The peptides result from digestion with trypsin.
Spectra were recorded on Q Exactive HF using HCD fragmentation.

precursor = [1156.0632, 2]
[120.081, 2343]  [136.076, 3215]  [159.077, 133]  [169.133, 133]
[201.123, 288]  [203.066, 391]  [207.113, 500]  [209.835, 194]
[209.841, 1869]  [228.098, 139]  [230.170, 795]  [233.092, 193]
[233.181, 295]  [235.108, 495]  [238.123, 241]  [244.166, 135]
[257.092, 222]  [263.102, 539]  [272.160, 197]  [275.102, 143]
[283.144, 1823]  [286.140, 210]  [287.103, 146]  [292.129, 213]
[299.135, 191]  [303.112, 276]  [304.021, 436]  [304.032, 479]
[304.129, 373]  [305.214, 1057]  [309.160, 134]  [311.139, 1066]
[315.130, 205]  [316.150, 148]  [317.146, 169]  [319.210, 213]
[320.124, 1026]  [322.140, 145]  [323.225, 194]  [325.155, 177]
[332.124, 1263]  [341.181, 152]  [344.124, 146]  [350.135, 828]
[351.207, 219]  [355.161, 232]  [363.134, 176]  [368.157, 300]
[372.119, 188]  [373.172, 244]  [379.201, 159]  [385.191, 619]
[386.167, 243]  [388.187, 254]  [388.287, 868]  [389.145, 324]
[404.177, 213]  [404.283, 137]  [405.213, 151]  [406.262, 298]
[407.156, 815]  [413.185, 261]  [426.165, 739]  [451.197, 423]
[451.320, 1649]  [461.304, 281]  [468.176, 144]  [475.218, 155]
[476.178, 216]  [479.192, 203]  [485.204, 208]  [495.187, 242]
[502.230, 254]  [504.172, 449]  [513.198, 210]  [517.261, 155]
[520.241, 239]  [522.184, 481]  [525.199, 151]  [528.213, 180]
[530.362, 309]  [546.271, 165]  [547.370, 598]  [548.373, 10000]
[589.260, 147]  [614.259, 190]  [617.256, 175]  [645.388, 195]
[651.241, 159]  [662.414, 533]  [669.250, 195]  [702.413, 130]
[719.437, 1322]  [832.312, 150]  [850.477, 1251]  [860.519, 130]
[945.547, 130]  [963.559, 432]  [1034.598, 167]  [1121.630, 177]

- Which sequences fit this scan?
  YFDSFGDLSSASAIMGNPK[TMTpro] (99%)

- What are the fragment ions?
  immonium F 120.081
immonium Y 136.076
internal SA 159.077
internal LS 201.123
internal DS 203.066
internal SF-28 207.113
internal SF 235.108
internal FD 263.102
internal SAI 272.160
a2 283.144
internal GDL 286.140
internal SFG 292.129
internal MGN 303.112
tag ion 305.214
b2 311.139
internal DLS 316.150
internal SASA 317.146
internal FGD 320.124
internal FDS-18 332.124
internal FDS 350.135
internal GDLS 373.172
internal DSFG 407.156
b3 426.165
y1 451.320
a4 485.204
b4-18 495.187
b4 513.198
y2-18 530.362
y2 548.373
y3-17 645.388
y3 662.414
y4-17 702.413
y4 719.437
b7 832.312
y5 850.477
y6 963.559
y7 1034.598
y8 1121.630

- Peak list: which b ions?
  b2, b3, b4 and b7.

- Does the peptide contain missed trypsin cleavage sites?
  None.